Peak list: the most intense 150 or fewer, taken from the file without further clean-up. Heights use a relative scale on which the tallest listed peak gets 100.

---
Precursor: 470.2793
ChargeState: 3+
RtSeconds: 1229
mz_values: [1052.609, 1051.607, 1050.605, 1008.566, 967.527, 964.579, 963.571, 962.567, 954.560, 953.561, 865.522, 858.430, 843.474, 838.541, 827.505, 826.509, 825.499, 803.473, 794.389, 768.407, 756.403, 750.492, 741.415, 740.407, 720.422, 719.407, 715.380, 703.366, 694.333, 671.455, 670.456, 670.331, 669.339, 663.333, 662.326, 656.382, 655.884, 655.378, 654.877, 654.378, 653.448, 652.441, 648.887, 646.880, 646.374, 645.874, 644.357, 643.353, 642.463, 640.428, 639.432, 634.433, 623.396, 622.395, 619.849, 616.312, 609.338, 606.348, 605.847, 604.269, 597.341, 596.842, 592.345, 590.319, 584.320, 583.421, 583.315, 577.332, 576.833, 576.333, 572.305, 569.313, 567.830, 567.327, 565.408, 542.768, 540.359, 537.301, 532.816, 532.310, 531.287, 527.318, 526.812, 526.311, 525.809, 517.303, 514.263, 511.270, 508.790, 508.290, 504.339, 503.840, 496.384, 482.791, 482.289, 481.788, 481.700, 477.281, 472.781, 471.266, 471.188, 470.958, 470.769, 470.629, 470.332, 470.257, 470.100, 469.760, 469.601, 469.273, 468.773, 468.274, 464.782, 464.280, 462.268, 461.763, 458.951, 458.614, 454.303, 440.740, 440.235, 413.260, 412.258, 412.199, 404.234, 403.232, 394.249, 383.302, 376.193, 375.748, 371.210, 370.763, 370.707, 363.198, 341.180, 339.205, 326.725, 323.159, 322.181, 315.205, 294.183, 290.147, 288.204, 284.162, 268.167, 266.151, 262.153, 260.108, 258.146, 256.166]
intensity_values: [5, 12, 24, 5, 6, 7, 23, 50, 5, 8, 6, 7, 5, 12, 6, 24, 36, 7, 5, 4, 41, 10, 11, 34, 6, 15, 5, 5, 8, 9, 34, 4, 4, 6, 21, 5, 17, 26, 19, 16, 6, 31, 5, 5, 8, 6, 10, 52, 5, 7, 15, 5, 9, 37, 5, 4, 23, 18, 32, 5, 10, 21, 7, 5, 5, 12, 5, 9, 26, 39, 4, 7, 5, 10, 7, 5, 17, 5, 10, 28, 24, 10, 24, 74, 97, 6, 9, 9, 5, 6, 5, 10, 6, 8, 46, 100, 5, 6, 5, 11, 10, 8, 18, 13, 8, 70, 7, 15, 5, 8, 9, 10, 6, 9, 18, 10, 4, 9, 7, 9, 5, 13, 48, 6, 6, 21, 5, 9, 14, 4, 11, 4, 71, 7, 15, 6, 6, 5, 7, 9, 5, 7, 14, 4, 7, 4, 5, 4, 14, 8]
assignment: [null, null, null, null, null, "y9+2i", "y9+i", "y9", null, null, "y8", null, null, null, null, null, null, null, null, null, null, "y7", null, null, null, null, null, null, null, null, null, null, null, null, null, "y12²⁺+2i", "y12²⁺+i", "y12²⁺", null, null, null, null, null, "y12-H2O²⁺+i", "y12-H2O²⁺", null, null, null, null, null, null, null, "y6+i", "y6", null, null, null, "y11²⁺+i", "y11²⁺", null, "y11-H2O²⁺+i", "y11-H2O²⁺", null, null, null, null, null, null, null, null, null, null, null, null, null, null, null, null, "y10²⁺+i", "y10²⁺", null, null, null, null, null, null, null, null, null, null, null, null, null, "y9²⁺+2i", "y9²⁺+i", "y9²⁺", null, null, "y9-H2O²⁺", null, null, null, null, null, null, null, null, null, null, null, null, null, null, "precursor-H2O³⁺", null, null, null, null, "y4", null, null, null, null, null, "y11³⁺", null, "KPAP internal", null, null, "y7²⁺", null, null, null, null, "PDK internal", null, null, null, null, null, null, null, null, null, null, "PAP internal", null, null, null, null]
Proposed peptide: VVFTPDKPAPLPK
Match probability: 0.99
Modifications: none
Calculated monoisotopic mass: 1407.8126 Da
Explained intensity: 25%
Bonds covered: 8 of 12
Protein: R3H domain-containing protein (MXAN_7508, Q1CVG2)
Location: 259-271
Residues whose order the peaks leave open: P8-A9, P10-K13
Another precursor seems to contribute: VGVTPQWVKPPAK (3+), giving 256.166 b3; 315.205 y3; 412.258 y4; 768.407 b7; 825.499 y7; 953.561 y8; 1050.605 y9

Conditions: The sample material stems from Myxococcus xanthus DK 1622. The enzyme used for digestion was trypsin. Fragmentation: HCD; instrument: Orbitrap Exploris 480.